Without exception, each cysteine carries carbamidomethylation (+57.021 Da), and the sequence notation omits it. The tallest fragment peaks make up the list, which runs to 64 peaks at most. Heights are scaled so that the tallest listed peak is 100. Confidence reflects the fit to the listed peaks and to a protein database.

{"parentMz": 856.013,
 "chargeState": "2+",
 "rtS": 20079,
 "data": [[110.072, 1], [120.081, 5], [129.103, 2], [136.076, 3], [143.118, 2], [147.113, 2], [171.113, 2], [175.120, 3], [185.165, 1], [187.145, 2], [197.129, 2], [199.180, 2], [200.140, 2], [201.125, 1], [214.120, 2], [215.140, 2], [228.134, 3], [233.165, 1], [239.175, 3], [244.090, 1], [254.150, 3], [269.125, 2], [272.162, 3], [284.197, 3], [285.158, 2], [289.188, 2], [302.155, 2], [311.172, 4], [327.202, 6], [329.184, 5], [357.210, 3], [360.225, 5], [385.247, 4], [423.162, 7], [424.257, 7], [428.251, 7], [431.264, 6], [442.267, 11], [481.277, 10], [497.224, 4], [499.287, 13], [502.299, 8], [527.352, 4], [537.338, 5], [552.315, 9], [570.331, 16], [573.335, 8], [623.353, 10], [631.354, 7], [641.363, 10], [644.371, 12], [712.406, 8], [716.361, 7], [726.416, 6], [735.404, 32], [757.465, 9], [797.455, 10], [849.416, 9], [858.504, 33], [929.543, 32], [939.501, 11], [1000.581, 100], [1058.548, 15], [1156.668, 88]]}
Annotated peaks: 1000.581 y12, 1156.668 y14, 858.504 y10, 929.543 y11, 570.331 y14-NH3(2+), 644.371 y8, 442.267 b5, 757.465 y9, 573.335 y7, 502.299 y6, 424.257 b5-H2O, 327.202 internal GLGV, 431.264 y5, 329.184 internal TGLG, 360.225 y4, 537.338 b6-H2O, 385.247 b4, 284.197 b3, 272.162 y3-NH3, 228.134 internal GLG, 285.158 internal AAAA, 143.118 a2, 289.188 y3, 197.129 internal LT-H2O, 129.103 y1-H2O, 215.140 internal LT, 147.113 y1, 214.120 internal AAA, 187.145 internal LT-CO, 200.140 y2-H2O, 171.113 b2, 201.125 y2-NH3
Likeliest peptide: GILTGLGVAATLAAAAAAAK (almost certain)
Modified residues: none
Monoisotopic mass: 1710.0040 Da
Bond coverage: 16 of 19
Source protein: Dense granule protein 4 (GRA4, Q27002)
Residues whose order the peaks leave open: G1-I2, G7-V8

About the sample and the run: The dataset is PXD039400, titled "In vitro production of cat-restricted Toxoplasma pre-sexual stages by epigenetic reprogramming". Species listed for the study: Homo sapiens and Toxoplasma gondii RH. Sample conditions: strain: RH AP2XII-1 mAID / AP2XI-2 mAID; material: infected human foreskin fibroblast cells; genotype: AP2XII-1 and AP2XI-2 conditional double knockdown (auxin-inducible degron); treatment: indole-3-acetic acid (AP2 depletion); time: 48 h; medium: DMEM with 10% fetal bovine serum. Enzymatic digestion was performed using trypsin. Data were collected on Q Exactive HF.